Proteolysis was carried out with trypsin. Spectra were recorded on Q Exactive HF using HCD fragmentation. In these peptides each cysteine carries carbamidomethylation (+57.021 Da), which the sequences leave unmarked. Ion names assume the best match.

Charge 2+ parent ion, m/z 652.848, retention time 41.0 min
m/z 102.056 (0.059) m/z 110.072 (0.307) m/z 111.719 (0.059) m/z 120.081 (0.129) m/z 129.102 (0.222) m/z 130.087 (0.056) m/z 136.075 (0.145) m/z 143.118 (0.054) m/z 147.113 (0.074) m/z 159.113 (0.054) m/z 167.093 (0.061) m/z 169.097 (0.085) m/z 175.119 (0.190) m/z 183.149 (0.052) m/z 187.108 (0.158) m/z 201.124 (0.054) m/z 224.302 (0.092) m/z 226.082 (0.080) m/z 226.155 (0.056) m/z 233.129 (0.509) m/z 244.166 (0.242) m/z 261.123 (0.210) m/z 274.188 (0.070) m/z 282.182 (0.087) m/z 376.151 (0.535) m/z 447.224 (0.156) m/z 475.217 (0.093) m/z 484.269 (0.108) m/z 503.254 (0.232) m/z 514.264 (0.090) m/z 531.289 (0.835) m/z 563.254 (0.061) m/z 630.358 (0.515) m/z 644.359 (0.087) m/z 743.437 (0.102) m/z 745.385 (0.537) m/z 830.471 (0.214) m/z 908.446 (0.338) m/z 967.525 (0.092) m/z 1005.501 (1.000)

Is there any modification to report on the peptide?
None to report.

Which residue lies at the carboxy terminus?
R, arginine.

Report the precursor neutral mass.
M = (m/z − 1.00728) × 2 = 1303.681 Da.

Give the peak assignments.
175.119 (y1) | 531.289 (y5) | 630.358 (y6) | 745.385 (y7) | 908.446 (y8) | 1005.501 (y9) | 503.254 (y9²⁺) | 187.108 (b2) | 514.264 (y5-NH3) | 169.097 (b2-H2O) | 282.182 (b3-H2O) | 159.113 (a2) | 201.124 (SI internal) | 233.129 (PY-CO internal) | 261.123 (PY internal) | 376.151 (PYD internal) | 475.217 (PYDV internal) | 136.075 (immonium Y)

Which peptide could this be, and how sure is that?
VSIPYDVPTSAR
Match confidence: 0.99